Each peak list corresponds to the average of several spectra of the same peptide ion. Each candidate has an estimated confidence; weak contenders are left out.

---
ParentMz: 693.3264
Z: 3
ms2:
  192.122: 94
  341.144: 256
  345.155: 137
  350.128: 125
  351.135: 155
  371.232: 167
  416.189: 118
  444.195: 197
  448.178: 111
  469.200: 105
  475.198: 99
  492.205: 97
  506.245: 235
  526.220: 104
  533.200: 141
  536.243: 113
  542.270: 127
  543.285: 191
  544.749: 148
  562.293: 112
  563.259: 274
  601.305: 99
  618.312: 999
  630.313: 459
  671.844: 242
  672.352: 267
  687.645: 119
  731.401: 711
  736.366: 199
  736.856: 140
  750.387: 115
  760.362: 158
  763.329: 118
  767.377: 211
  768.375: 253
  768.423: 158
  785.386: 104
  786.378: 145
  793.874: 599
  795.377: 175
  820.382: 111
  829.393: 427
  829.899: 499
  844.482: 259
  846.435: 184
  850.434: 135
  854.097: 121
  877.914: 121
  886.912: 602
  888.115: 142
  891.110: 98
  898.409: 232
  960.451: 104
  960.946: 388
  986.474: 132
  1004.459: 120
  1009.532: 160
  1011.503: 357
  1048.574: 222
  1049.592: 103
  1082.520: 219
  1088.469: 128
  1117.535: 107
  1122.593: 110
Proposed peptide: ASFDADEFIALMHGSDPVR
Certainty: secure
Other possibilities: none
PTMs: none
Monoisotopic mass: 2076.9575 Da
Intensity explained: 41%
Fragment ions: {"371.232": "y3 +PVR", "630.313": "y6 +GSD", "767.377": "y7 +H", "898.409": "y8 +M", "1011.503": "y9 +L", "506.245": "y9^2", "1082.520": "y10 +A", "671.844": "y12^2 +FI", "736.366": "y13^2 +E", "793.874": "y14^2 +D", "829.393": "y15^2 +A", "886.912": "y16^2 +D", "960.451": "y17^2 +F", "492.205": "b5", "820.382": "y15-H2O^2", "877.914": "y16-H2O^2", "687.645": "precursor-NH3^3", "350.128": "internal SFD", "672.352": "y12^2 iso1", "736.856": "y13^2 iso1", "829.899": "y15^2 iso1"}

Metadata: The sample was obtained from Zea mays. Note that fragmentation was by CID.